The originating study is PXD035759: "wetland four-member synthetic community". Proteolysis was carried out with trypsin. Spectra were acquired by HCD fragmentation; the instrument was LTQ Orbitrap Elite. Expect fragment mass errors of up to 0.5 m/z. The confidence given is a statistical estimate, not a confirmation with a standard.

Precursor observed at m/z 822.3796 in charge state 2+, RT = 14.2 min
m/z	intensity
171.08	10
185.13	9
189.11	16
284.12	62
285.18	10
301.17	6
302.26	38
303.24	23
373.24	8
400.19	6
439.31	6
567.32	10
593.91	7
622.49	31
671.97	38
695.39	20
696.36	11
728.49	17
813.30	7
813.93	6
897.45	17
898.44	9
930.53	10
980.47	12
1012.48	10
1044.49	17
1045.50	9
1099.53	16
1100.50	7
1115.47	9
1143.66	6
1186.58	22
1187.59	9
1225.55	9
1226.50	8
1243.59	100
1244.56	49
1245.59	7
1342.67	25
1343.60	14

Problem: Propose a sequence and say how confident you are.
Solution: TSLVGSSDSDNYDRK (almost certain)

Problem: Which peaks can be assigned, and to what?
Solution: y2 (303.24), y5 (695.39), y7 (897.45), y8 (1012.48), y9 (1099.53), y10 (1186.58), y10++ (593.91), y11 (1243.59), y11++ (622.49), y12 (1342.67), y12++ (671.97), y13++ (728.49), b2 (189.11), b3 (302.26), y3-H2O (400.19), y11-H2O (1225.55), b2-H2O (171.08), b3-H2O (284.12), a4 (373.24), precursor-H2O++ (813.30), y5 iso1 (696.36), y7 iso1 (898.44), y9 iso1 (1100.50), y10 iso1 (1187.59), y11 iso1 (1244.56), y12 iso1 (1343.60)

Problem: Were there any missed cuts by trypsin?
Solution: missed=1; after R14.